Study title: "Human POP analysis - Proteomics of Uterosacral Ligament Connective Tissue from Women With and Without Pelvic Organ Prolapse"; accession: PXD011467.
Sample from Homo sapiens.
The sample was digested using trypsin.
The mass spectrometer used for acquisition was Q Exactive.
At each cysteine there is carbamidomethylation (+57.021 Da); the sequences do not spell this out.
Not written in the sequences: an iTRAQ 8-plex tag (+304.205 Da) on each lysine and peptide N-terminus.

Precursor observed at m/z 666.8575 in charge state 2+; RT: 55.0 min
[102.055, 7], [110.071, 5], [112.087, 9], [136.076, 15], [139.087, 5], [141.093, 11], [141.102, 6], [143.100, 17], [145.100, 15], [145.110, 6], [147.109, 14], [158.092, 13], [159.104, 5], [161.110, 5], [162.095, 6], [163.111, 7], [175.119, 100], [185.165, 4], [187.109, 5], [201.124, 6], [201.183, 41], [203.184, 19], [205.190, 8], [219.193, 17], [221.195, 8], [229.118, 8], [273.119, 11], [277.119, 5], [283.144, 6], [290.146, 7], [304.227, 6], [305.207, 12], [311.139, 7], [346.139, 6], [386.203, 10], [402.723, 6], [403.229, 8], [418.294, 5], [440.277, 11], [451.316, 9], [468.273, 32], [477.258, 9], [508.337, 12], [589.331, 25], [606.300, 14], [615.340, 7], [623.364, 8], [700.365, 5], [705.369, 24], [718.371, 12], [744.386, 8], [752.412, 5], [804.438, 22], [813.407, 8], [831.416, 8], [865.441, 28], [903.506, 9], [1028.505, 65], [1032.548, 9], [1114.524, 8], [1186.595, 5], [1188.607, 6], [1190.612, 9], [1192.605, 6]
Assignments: 175.119 y1+; 468.273 b1+; 865.441 y7+; 589.331 y5+; 136.076 imm(Y); 158.092 y1-NH3+; 718.371 y6+; 440.277 a1+; 273.119 y2-NH3+; 386.203 y3-NH3+; 112.087 imm(R-NH3); 831.416 b4+; 744.386 b3+; 813.407 b4-H2O+; 403.229 y3+; 290.146 y2+; 102.055 imm(E); 615.340 b2+; 700.365 y6-H2O+
Match: YFESVLDR (99%)
Modifications: only the fixed ones | Chemical formula: C54[13C]7H93N14[15N]O18 | Error: -1.8 ppm | Explained intensity: 40% | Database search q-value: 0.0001 | Species: Homo sapiens | Stretches of unproven order: none